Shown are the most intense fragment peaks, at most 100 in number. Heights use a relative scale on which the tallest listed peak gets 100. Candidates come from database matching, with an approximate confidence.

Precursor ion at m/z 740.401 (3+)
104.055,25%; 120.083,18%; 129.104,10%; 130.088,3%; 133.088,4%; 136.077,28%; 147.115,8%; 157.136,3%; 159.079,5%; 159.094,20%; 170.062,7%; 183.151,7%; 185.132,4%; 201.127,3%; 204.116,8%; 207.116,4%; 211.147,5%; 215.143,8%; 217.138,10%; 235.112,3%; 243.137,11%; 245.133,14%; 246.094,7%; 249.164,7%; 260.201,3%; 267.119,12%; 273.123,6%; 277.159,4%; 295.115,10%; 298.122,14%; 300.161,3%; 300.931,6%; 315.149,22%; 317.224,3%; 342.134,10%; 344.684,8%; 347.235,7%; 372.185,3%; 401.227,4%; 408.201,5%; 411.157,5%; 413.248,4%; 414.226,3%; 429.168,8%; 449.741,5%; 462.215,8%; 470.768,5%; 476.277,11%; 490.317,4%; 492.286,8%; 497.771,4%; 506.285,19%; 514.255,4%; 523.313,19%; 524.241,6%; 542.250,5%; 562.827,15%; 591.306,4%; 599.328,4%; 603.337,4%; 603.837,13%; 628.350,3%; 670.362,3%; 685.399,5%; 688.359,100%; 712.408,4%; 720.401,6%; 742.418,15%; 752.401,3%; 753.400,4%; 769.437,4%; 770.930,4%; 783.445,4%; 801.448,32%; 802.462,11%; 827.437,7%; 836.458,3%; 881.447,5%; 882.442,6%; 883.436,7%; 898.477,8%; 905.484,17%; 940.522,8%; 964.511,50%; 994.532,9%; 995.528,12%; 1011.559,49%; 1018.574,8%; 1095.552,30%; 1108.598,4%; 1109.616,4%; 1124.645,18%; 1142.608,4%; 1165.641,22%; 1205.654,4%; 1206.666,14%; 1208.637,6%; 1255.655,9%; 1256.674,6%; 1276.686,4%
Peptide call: LENNKIDLAIMYLPDESIK
Conf.: 0.99
Could also be: n/a
PTMs: none | Molecular formula: C99H163N23O32S | Intensity explained: 60% | Bond coverage: 15 of 18 | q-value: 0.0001
Peak identities: [(147.115, "y1"), (260.201, "y2"), (347.235, "y3"), (476.277, "y4"), (591.306, "y5"), (688.359, "y6"), (344.684, "y6^2+"), (801.448, "y7"), (401.227, "y7^2+"), (964.511, "y8"), (1095.552, "y9"), (1208.637, "y10"), (243.137, "b2"), (599.328, "b5"), (300.161, "b5^2+"), (712.408, "b6"), (827.437, "b7"), (414.226, "b7^2+"), (940.522, "b8"), (470.768, "b8^2+"), (1011.559, "b9"), (506.285, "b9^2+"), (1124.645, "b10"), (562.827, "b10^2+"), (628.350, "b11^2+"), (129.104, "y1-H2O"), (130.088, "y1-NH3"), (994.532, "b9-NH3"), (497.771, "b9-NH3^2+"), (215.143, "a2"), (157.136, "int(LA-CO)"), (183.151, "int(LP-CO)"), (185.132, "int(LA)"), (201.127, "int(SI)"), (211.147, "int(LP)"), (217.138, "int(IM-CO)"), (245.133, "int(IM)"), (249.164, "int(YL-CO)"), (267.119, "int(MY-CO)"), (277.159, "int(YL)"), (295.115, "int(MY)"), (342.134, "int(PDE)"), (408.201, "int(IMY)"), (413.248, "int(IDLA)"), (429.168, "int(PDES)"), (542.250, "int(PDESI)"), (104.055, "immonium M"), (136.077, "immonium Y")]

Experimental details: Sample details: material: bacterial cells; medium: meat simulation medium; time: exponential growth phase. Proteins were cut into peptides with trypsin. Acquisition: HCD on Q Exactive HF-X.